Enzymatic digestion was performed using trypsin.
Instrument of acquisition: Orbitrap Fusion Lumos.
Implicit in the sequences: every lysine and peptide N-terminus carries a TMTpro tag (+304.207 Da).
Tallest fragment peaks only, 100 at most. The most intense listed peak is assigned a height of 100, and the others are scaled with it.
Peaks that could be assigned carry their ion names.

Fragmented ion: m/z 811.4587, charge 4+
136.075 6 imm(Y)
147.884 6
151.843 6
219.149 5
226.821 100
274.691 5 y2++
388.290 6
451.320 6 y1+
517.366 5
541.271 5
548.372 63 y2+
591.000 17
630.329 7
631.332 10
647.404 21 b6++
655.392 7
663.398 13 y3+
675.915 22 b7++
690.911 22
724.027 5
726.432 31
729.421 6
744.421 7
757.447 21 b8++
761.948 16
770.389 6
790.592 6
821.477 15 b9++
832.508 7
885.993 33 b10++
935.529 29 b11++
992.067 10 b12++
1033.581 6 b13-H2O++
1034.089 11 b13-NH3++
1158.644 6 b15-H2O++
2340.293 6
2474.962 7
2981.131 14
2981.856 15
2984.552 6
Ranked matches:
1. TLLNDKGYQEVITYSFVDPK [very high]
Modifications: only the fixed ones; Calculated mass: 3241.8056 Da; Bonds covered: 10 of 19; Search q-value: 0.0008; Neutral mass: 3241.806 Da; Order not fixed by the main ion series: T1-K6, T13-V17